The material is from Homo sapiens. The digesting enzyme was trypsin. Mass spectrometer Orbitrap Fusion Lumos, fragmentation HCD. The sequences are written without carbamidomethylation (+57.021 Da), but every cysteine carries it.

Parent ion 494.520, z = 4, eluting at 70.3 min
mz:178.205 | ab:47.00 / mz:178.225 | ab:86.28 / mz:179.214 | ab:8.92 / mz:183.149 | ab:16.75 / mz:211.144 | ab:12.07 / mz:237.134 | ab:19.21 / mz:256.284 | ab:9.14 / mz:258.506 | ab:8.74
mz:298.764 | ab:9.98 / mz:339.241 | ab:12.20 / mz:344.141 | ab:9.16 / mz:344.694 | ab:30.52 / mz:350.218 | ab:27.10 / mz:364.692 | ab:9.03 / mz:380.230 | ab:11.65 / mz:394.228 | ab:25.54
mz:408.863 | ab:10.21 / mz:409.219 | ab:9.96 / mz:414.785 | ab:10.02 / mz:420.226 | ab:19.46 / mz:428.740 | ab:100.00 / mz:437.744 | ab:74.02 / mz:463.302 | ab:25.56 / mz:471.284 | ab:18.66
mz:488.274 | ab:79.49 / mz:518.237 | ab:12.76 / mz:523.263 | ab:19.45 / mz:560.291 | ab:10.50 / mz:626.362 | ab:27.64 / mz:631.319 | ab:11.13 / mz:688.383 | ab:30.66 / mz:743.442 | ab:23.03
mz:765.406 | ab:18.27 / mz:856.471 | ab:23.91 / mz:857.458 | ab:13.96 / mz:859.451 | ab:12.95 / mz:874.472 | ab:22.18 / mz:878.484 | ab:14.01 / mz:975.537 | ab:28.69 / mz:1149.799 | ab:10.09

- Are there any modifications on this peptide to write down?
  Yes. On the peptide: a diglycine remnant of ubiquitin on K12.

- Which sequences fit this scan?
  VHILYVGSMPLK[GG]NSFR
Estimated probability: 99%

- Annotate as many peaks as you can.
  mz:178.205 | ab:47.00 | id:unknown / mz:178.225 | ab:86.28 | id:unknown / mz:179.214 | ab:8.92 | id:unknown / mz:183.149 | ab:16.75 | id:unknown / mz:211.144 | ab:12.07 | id:unknown / mz:237.134 | ab:19.21 | id:b2 / mz:256.284 | ab:9.14 | id:unknown / mz:258.506 | ab:8.74 | id:unknown
mz:298.764 | ab:9.98 | id:unknown / mz:339.241 | ab:12.20 | id:unknown / mz:344.141 | ab:9.16 | id:unknown / mz:344.694 | ab:30.52 | id:unknown / mz:350.218 | ab:27.10 | id:b3 / mz:364.692 | ab:9.03 | id:unknown / mz:380.230 | ab:11.65 | id:unknown / mz:394.228 | ab:25.54 | id:unknown
mz:408.863 | ab:10.21 | id:unknown / mz:409.219 | ab:9.96 | id:y3 / mz:414.785 | ab:10.02 | id:unknown / mz:420.226 | ab:19.46 | id:unknown / mz:428.740 | ab:100.00 | id:unknown / mz:437.744 | ab:74.02 | id:unknown / mz:463.302 | ab:25.56 | id:b4 / mz:471.284 | ab:18.66 | id:unknown
mz:488.274 | ab:79.49 | id:y7(2+) / mz:518.237 | ab:12.76 | id:unknown / mz:523.263 | ab:19.45 | id:y4 / mz:560.291 | ab:10.50 | id:unknown / mz:626.362 | ab:27.64 | id:b5 / mz:631.319 | ab:11.13 | id:unknown / mz:688.383 | ab:30.66 | id:unknown / mz:743.442 | ab:23.03 | id:unknown
mz:765.406 | ab:18.27 | id:y5 / mz:856.471 | ab:23.91 | id:unknown / mz:857.458 | ab:13.96 | id:unknown / mz:859.451 | ab:12.95 | id:unknown / mz:874.472 | ab:22.18 | id:unknown / mz:878.484 | ab:14.01 | id:y6 / mz:975.537 | ab:28.69 | id:y7 / mz:1149.799 | ab:10.09 | id:unknown

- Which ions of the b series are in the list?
  b2, b3, b4 and b5.